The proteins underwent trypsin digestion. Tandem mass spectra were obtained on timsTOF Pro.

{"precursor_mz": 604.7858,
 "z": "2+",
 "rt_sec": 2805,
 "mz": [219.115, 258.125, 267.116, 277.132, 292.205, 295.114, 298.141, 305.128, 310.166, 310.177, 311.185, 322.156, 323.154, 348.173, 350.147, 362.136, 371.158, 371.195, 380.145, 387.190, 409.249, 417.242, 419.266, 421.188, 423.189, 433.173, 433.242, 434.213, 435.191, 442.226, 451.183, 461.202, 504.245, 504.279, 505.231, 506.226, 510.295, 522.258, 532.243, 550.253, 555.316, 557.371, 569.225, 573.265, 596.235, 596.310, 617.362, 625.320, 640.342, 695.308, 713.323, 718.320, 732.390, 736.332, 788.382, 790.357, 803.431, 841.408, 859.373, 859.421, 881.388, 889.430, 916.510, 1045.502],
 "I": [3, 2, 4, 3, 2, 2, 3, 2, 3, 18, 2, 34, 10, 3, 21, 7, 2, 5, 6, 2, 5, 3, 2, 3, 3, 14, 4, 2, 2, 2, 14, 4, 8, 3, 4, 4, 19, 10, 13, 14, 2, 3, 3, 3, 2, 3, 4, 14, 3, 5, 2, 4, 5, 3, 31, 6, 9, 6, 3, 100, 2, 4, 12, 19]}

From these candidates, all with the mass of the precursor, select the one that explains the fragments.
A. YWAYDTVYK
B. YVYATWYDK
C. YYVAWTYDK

YWAYDTVYK, choice A. Count of matched b and y ions: 9 for A, 1 for B and 1 for C.

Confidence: 99%
Fragment ions: [(310.177, "y2 +YK"), (409.249, "y3 +V"), (510.295, "y4 +T"), (625.320, "y5 +D"), (788.382, "y6 +Y"), (859.421, "y7 +A"), (1045.502, "y8 +W"), (350.147, "b2 +YW"), (421.188, "b3 +A"), (841.408, "y7-H2O"), (881.388, "b7-H2O"), (322.156, "a2"), (258.125, "int WA"), (362.136, "int YDT-H2O"), (380.145, "int YDT"), (451.183, "int AYDT")]